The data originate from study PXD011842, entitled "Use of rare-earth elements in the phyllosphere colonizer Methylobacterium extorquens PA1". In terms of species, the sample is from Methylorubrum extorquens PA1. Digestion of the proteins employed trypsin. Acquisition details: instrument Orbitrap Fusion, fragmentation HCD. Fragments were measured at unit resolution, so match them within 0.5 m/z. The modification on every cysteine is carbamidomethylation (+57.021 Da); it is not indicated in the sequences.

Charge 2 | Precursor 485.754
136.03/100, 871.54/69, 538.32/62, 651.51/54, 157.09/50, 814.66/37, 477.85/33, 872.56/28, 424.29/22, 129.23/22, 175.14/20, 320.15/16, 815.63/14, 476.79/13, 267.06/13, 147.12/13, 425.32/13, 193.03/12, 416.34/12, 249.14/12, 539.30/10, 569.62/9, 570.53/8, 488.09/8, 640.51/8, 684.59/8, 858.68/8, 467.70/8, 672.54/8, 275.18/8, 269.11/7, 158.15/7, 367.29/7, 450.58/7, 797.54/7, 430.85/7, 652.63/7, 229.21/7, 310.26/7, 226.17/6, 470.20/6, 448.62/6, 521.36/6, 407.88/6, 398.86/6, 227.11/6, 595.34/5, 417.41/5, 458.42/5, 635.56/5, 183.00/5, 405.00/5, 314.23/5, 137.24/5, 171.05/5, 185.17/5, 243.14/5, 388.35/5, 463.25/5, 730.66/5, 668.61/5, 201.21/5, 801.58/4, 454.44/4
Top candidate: VGYLNGGYK [99%]
Monoisotopic mass: 969.4920 Da
Species: Methylorubrum extorquens
Marked peaks:
136.03/100 <Y immonium>, 871.54/69 <y8>, 538.32/62 <y5>, 651.51/54 <y6>, 157.09/50 <b2>, 814.66/37 <y7>, 477.85/33 <none>, 872.56/28 <y8 iso1>, 424.29/22 <y4>, 129.23/22 <a2 or y1-H2O>, 175.14/20 <none>, 320.15/16 <b3>, 815.63/14 <y7 iso1>, 476.79/13 <prec-H2O^2+>, 267.06/13 <none>, 147.12/13 <y1>, 425.32/13 <none>, 193.03/12 <none>, 416.34/12 <none>, 249.14/12 <none>, 539.30/10 <y5 iso1>, 569.62/9 <none>, 570.53/8 <none>, 488.09/8 <none>, 640.51/8 <none>, 684.59/8 <none>, 858.68/8 <none>, 467.70/8 <none>, 672.54/8 <none>, 275.18/8 <none>, 269.11/7 <none>, 158.15/7 <none>, 367.29/7 <y3>, 450.58/7 <none>, 797.54/7 <y7-NH3>, 430.85/7 <none>, 652.63/7 <y6 iso1>, 229.21/7 <none>, 310.26/7 <y2>, 226.17/6 <none>, 470.20/6 <none>, 448.62/6 <none>, 521.36/6 <y5-NH3>, 407.88/6 <none>, 398.86/6 <none>, 227.11/6 <none>, 595.34/5 <none>, 417.41/5 <none>, 458.42/5 <none>, 635.56/5 <none>, 183.00/5 <none>, 405.00/5 <none>, 314.23/5 <none>, 137.24/5 <none>, 171.05/5 <none>, 185.17/5 <none>, 243.14/5 <none>, 388.35/5 <none>, 463.25/5 <none>, 730.66/5 <none>, 668.61/5 <none>, 201.21/5 <none>, 801.58/4 <none>, 454.44/4 <none>